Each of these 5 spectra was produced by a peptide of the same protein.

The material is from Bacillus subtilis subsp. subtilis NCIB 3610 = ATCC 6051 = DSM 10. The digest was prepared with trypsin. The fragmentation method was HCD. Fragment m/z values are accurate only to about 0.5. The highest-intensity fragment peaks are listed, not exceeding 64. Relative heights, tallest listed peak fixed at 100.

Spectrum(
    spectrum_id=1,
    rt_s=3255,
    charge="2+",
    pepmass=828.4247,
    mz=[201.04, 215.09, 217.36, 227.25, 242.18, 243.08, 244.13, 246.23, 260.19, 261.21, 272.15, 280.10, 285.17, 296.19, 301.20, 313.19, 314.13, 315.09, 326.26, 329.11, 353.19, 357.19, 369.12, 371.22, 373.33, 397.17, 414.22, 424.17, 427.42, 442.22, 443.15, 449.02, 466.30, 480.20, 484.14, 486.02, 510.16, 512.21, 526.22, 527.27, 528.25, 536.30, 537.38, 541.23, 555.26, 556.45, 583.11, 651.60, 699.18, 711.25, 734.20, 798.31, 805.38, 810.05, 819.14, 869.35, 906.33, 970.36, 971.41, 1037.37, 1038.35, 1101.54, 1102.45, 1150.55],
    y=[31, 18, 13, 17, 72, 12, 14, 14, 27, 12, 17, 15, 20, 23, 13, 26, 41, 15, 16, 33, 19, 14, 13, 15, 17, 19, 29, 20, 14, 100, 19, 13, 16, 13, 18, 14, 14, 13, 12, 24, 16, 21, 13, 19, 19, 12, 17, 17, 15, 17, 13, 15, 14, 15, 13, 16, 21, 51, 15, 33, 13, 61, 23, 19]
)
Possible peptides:
1) AGIAEIMTAM(+15.99)DYLIK (0.99)
What each peak is: b3 242.18; y2 260.19; a4 285.17; b4 313.19; y3 373.33; a5 414.22; b5-H2O 424.17; b5 442.22; b5 13C 443.15; a6 527.27; y4 536.30; b6 555.26; y6 798.31; y7 869.35; y8 970.36; y8 13C 971.41; y9 1101.54

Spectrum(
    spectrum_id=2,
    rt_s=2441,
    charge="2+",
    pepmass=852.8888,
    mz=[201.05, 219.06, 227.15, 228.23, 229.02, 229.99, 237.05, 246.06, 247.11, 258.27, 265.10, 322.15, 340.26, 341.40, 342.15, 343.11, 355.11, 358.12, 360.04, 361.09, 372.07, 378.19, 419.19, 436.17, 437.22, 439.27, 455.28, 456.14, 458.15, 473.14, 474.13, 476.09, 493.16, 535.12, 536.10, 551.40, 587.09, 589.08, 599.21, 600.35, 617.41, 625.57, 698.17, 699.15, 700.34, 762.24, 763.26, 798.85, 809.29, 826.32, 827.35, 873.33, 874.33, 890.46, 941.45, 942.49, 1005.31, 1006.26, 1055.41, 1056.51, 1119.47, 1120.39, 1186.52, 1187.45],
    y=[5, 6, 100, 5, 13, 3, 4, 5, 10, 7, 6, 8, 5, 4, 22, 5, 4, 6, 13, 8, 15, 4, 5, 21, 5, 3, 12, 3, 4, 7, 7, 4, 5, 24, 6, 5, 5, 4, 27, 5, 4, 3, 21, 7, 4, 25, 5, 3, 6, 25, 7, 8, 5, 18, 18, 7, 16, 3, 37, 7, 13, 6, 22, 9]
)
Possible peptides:
1) ILLDMNDQYYNM(+15.99)R (0.99)
What each peak is: b2 227.15; y2 322.15; b3 340.26; y3-NH3 419.19; y3 436.17; b4 455.28; b4 13C 456.14; y4 599.21; y4 13C 600.35; b6 700.34; y5 762.24; y5 13C 763.26; y6-NH3 873.33; y6-NH3 13C 874.33; y6 890.46; y7 1005.31; y7 13C 1006.26; y8 1119.47; y8 13C 1120.39

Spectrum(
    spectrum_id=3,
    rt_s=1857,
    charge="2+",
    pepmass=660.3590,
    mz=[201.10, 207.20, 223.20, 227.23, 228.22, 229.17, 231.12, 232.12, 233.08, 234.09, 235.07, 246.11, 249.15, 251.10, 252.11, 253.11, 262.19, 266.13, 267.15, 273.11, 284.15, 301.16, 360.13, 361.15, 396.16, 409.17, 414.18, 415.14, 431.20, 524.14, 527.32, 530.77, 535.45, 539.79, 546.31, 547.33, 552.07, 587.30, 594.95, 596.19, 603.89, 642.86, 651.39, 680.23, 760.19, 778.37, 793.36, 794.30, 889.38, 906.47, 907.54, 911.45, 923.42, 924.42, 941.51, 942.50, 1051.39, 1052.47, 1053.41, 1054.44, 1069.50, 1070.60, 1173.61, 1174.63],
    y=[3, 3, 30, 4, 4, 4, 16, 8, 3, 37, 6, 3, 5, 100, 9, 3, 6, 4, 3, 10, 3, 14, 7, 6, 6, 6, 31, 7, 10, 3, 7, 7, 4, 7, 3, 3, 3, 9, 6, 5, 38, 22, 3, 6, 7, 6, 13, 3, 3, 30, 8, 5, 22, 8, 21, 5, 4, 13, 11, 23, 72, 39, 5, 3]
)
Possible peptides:
1) LHYIIRDFDK (0.99)
What each peak is: a2 223.20; b2 251.10; y2 262.19; b3-H2O 396.16; y3 409.17; b3 414.18; b3 13C 415.14; y4 524.14; b4 527.32; b9++ 587.30; y9++ 603.89; prec-H2O++ 651.39; y5 680.23; b6-H2O 778.37; y6 793.36; y6 13C 794.30; y7-NH3 889.38; y7 906.47; y7 13C 907.54; b7 911.45; y8-NH3 1052.47; y8-NH3 13C 1053.41; y8 1069.50; y8 13C 1070.60; b9 1173.61; b9 13C 1174.63

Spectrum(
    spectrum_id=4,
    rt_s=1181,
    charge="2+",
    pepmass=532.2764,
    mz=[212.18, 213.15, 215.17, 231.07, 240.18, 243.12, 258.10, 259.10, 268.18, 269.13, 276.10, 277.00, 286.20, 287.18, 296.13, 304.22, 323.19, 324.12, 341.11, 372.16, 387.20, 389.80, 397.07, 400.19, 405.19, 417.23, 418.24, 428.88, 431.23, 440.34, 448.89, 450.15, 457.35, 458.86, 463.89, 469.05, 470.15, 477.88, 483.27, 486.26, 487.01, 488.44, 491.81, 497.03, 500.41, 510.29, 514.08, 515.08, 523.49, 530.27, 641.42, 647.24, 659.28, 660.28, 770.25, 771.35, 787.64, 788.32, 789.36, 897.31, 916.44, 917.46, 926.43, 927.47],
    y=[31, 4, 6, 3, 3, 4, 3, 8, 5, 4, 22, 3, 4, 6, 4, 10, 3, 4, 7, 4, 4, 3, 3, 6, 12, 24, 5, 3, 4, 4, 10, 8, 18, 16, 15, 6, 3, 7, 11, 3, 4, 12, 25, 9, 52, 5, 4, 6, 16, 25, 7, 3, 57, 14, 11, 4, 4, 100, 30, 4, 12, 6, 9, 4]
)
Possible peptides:
1) M(+15.99)KEEIIER (0.99)
What each peak is: b2-H2O 258.10; b2-NH3 259.10; b2 276.10; y2-H2O 286.20; y2-NH3 287.18; y2 304.22; b3-H2O 387.20; y3-NH3 400.19; b3 405.19; y3 417.23; y3 13C 418.24; y7++ 458.86; prec-H2O++ 523.49; y4 530.27; b5 647.24; y5 659.28; y5 13C 660.28; y6 788.32; y6 13C 789.36; y7 916.44; y7 13C 917.46

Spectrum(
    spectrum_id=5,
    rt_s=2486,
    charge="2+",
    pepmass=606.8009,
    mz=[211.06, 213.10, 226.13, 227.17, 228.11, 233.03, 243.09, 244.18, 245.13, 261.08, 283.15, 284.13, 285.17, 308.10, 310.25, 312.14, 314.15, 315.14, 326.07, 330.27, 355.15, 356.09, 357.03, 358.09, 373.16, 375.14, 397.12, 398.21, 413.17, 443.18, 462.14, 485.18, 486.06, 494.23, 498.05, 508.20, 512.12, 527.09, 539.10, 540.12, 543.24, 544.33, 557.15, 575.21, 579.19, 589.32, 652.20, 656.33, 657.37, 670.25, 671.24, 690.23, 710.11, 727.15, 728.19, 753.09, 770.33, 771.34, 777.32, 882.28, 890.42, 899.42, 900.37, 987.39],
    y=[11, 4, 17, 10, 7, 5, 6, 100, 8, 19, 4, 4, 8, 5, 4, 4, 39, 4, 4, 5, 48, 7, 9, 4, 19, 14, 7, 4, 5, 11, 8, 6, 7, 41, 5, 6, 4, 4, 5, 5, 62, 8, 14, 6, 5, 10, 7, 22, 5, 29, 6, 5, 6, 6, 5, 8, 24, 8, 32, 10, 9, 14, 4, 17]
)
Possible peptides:
1) (-17.03)-QAMENLGIEPK (0.99)
What each peak is: y2-H2O 226.13; y2 244.18; b3 314.15; y3-H2O 355.15; y3 373.16; b4 443.18; b5-H2O 539.10; y5 543.24; y5 13C 544.33; b5 557.15; b6-H2O 652.20; y6 656.33; y6 13C 657.37; b6 670.25; b6 13C 671.24; y7 770.33; y7 13C 771.34; y8 899.42; y8 13C 900.37

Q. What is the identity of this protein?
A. Peptidase T (pepT, P55179).

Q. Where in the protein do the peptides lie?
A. MKEEIIER (1-8), AGIAEIMTAMDYLIK (145-159), LHYIIRDFDK (278-287), ILLDMNDQYYNMR (313-325), QAMENLGIEPK (340-350).

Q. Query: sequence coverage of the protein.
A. 57 of 410 residues (14%).